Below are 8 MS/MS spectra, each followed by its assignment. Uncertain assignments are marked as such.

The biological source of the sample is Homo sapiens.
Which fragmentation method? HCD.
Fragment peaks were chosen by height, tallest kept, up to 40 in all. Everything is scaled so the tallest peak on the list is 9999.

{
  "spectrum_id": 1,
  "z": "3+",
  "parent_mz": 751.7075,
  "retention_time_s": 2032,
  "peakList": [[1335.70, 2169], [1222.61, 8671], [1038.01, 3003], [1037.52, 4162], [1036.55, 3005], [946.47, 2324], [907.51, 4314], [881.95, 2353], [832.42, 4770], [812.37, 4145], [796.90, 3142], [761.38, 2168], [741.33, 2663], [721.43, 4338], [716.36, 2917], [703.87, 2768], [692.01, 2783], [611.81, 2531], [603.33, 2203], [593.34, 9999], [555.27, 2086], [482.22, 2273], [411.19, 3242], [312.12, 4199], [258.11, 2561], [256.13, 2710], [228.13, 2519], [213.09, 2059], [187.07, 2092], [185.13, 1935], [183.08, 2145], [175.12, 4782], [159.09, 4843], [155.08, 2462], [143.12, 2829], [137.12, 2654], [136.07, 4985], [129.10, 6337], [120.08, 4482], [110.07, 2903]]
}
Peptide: [Acetyl]-M[Oxidation]ATEVAADALGEEWKGYVVR (90%)
Modifications: acetylation on the N-terminus and oxidation on M1
Elemental formula: C99H153N25O33S
Peaks accounted for: 175.12 -> y1 | 593.34 -> y5 | 721.43 -> y6 | 907.51 -> y7 | 1036.55 -> y8 | 1222.61 -> y10 | 611.81 -> y10++ | 1335.70 -> y11 | 703.87 -> y12++ | 761.38 -> y13++ | 796.90 -> y14++ | 832.42 -> y15++ | 881.95 -> y16++ | 946.47 -> y17++ | 185.13 -> internal-AL | 187.07 -> internal-AD | 258.11 -> internal-AAD | 136.07 -> imm(Y) | 159.09 -> imm(W)

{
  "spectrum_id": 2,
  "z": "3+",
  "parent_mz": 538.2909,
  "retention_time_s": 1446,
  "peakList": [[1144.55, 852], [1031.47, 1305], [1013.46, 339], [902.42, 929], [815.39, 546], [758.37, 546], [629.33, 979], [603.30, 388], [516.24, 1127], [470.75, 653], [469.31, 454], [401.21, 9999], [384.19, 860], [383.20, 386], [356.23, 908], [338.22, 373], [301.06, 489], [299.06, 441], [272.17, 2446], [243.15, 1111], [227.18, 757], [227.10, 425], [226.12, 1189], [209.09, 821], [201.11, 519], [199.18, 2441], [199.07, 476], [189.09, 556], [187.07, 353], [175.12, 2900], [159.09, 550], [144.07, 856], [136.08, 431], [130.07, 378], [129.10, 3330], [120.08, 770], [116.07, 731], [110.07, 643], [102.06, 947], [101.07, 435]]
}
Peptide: ILNKIESGELDPER (99%)
Modifications: none
Elemental formula: C69H117N19O25
Peaks accounted for: 175.12 -> y1 | 401.21 -> y3 | 201.11 -> y3++ | 516.24 -> y4 | 629.33 -> y5 | 758.37 -> y6 | 815.39 -> y7 | 902.42 -> y8 | 1031.47 -> y9 | 1144.55 -> y10 | 227.18 -> b2 | 469.31 -> b4 | 383.20 -> y3-H2O | 384.19 -> y3-NH3 | 1013.46 -> y9-H2O | 199.18 -> a2 | 187.07 -> internal-GE | 209.09 -> internal-PE-H2O | 227.10 -> internal-PE | 243.15 -> internal-NK | 356.23 -> internal-LNK | 102.06 -> imm(E)

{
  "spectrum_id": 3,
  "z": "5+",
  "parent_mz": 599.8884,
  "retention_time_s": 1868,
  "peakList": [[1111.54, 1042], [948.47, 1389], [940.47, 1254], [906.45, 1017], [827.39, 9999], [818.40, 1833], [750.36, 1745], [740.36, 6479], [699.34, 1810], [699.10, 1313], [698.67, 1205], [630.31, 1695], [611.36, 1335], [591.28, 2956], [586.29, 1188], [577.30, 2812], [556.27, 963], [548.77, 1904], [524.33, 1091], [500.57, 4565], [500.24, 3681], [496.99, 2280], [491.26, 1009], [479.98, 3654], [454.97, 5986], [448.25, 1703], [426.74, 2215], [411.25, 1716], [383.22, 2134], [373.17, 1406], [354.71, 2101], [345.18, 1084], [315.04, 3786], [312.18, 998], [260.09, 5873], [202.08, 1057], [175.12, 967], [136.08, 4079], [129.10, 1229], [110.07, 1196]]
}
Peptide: [Acetyl]-SLSTFQQMWISKQEYDESGPSIVHR (90%)
Modifications: acetylation on the N-terminus
Elemental formula: C132H199N35O43S
Peaks accounted for: 175.12 -> y1 | 312.18 -> y2 | 411.25 -> y3 | 524.33 -> y4 | 611.36 -> y5 | 354.71 -> y6++ | 383.22 -> y7++ | 426.74 -> y8++ | 491.26 -> y9++ | 548.77 -> y10++ | 630.31 -> y11++ | 110.07 -> imm(H) | 136.08 -> imm(Y)

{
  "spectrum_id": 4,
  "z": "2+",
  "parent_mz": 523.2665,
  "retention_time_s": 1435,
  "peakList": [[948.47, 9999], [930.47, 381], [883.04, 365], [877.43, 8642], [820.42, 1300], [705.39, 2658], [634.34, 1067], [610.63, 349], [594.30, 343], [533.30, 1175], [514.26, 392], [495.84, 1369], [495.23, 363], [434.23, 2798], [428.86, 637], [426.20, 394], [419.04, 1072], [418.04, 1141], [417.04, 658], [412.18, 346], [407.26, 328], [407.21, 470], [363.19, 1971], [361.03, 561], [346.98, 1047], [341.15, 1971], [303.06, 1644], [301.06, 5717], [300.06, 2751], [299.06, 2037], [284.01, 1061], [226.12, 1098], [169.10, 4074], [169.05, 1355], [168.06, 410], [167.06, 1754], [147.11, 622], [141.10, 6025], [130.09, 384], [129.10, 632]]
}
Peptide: PAGDATVASEK (99%)
Modifications: none
Elemental formula: C43H72N12O18
Peaks accounted for: 147.11 -> y1 | 363.19 -> y3 | 434.23 -> y4 | 533.30 -> y5 | 634.34 -> y6 | 705.39 -> y7 | 820.42 -> y8 | 877.43 -> y9 | 948.47 -> y10 | 169.10 -> b2 | 226.12 -> b3 | 341.15 -> b4 | 412.18 -> b5 | 129.10 -> y1-H2O | 130.09 -> y1-NH3 | 930.47 -> y10-H2O | 495.23 -> b6-H2O | 594.30 -> b7-H2O | 141.10 -> a2 | 514.26 -> precursor-H2O++

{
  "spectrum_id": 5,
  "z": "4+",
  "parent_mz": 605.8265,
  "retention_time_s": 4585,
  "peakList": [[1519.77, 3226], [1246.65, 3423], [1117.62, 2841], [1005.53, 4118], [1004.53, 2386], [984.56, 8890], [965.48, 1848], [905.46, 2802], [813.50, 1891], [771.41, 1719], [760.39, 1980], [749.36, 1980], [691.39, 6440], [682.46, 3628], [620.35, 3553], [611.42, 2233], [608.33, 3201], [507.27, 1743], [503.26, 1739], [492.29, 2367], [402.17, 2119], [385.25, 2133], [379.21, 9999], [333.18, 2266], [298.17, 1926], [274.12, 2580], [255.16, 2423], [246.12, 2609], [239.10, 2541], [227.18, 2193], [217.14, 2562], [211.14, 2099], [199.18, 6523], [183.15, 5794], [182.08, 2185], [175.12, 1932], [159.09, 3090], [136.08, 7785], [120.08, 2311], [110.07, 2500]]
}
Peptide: LQHIQAPLSWELVRPHIYGY (99%)
Modifications: none
Elemental formula: C115H170N30O28
Peaks accounted for: 182.08 -> y1 | 239.10 -> y2 | 402.17 -> y3 | 749.36 -> y6 | 905.46 -> y7 | 1004.53 -> y8 | 1117.62 -> y9 | 1246.65 -> y10 | 1519.77 -> y12 | 760.39 -> y12++ | 507.27 -> y12+++ | 379.21 -> b3 | 492.29 -> b4 | 620.35 -> b5 | 691.39 -> b6 | 771.41 -> b7-NH3 | 183.15 -> internal-PL-CO | 211.14 -> internal-PL | 246.12 -> internal-SW-CO | 274.12 -> internal-SW | 298.17 -> internal-PLS | 110.07 -> imm(H) | 136.08 -> imm(Y) | 159.09 -> imm(W)

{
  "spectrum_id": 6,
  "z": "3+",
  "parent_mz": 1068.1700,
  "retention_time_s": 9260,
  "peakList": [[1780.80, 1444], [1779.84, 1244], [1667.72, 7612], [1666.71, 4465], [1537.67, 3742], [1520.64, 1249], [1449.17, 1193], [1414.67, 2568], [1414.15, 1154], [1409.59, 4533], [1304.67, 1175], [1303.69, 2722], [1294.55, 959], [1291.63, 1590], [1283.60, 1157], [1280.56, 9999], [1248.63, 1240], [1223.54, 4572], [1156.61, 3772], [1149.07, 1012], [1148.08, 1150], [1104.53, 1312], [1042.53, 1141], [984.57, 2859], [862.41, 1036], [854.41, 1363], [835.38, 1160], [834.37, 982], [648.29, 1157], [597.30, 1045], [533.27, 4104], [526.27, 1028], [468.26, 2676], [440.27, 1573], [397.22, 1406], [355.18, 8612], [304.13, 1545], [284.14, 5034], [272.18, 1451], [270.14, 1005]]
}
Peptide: [Acetyl]-AASQRMEPRAPWIEQEGPEYWDQETR (90%)
Modifications: acetylation on the N-terminus
Elemental formula: C139H204N40O46S
Peaks accounted for: 533.27 -> y4 | 648.29 -> y5 | 834.37 -> y6 | 1223.54 -> y9 | 1280.56 -> y10 | 1409.59 -> y11 | 1537.67 -> y12 | 1666.71 -> y13 | 1520.64 -> y12-NH3 | 526.27 -> b9-H2O++ | 355.18 -> internal-APW | 397.22 -> internal-PWI | 468.26 -> internal-APWI | 1667.72 -> y13 isotope

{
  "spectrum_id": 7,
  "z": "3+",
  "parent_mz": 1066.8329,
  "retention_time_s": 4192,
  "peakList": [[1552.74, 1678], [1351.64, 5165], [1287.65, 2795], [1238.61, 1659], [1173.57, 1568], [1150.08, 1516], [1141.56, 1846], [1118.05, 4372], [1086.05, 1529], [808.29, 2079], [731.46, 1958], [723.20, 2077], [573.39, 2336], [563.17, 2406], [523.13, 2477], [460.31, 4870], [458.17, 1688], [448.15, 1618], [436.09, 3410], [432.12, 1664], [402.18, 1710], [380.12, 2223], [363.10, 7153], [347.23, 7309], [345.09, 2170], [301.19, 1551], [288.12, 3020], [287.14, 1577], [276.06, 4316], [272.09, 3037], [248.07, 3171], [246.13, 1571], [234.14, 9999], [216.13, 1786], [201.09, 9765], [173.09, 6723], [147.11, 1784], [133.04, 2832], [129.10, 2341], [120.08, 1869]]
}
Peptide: AESC[Carbamidomethyl]DC[Carbamidomethyl]LQGFQLTHSLGGGTGSGM[Oxidation]GTLLLSK (45%); else AESC[Carbamidomethyl]DC[Carbamidomethyl]LQGFQLTHSLGGGTGSGM[Oxidation]GTLLISK (45%)
Mass alone cannot separate the I and L versions.
Peaks accounted for, assuming the first: 147.11 -> y1 | 234.14 -> y2 | 347.23 -> y3 | 460.31 -> y4 | 573.39 -> y5 | 731.46 -> y7 | 201.09 -> b2 | 288.12 -> b3 | 448.15 -> b4 | 563.17 -> b5 | 723.20 -> b6 | 129.10 -> y1-H2O | 216.13 -> y2-H2O | 173.09 -> a2 | 248.07 -> internal-SC[Carbamidomethyl] | 276.06 -> internal-C[Carbamidomethyl]D | 345.09 -> internal-SC[Carbamidomethyl]D-H2O | 363.10 -> internal-SC[Carbamidomethyl]D | 402.18 -> internal-C[Carbamidomethyl]LQ | 436.09 -> internal-C[Carbamidomethyl]DC[Carbamidomethyl] | 523.13 -> internal-SC[Carbamidomethyl]DC[Carbamidomethyl] | 120.08 -> imm(F) | 133.04 -> imm(C(cam))

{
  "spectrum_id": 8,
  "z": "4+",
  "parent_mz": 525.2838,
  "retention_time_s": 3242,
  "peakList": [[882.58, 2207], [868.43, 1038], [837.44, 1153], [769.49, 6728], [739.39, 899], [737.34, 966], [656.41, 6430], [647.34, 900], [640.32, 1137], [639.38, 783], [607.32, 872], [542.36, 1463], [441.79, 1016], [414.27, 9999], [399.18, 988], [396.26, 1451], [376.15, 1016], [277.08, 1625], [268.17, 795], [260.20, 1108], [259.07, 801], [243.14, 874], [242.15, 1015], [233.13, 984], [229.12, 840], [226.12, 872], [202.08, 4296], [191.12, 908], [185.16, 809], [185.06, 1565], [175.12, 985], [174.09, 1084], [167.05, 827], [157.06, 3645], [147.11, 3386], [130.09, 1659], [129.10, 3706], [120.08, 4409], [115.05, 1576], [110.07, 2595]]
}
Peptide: SNFNHLQVEM[Oxidation]ILNKPGLK (90%)
Modifications: oxidation on M10
Elemental formula: C93H152N26O27S
Peaks accounted for: 147.11 -> y1 | 260.20 -> y2 | 414.27 -> y4 | 542.36 -> y5 | 656.41 -> y6 | 769.49 -> y7 | 882.58 -> y8 | 441.79 -> y8++ | 202.08 -> b2 | 129.10 -> y1-H2O | 130.09 -> y1-NH3 | 396.26 -> y4-H2O | 639.38 -> y6-NH3 | 185.06 -> b2-NH3 | 174.09 -> a2 | 229.12 -> internal-VE | 242.15 -> internal-LQ | 243.14 -> internal-NK | 259.07 -> internal-EM[Oxidation]-H2O | 268.17 -> internal-PGL | 277.08 -> internal-EM[Oxidation] | 376.15 -> internal-VEM[Oxidation] | 399.18 -> internal-FNH | 110.07 -> imm(H) | 120.08 -> imm(F)